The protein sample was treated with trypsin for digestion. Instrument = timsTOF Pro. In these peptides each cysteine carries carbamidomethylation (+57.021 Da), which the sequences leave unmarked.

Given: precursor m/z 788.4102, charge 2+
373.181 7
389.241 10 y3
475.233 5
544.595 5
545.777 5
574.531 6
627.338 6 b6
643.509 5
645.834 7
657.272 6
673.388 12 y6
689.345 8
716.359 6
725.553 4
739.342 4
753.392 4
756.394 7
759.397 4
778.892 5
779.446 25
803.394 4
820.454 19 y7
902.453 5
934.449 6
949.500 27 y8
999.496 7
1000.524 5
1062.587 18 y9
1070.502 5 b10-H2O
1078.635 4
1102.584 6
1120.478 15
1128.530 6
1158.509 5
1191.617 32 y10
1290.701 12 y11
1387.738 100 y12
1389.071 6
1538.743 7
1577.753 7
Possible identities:
1. STPVELEFGQVEKI (prob. 0.99)
Elemental formula: C71H114N16O24
Precursor mass error: -8.5 ppm
Bonds covered: 8 of 13
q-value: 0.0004
Observed mass: 1574.806 Da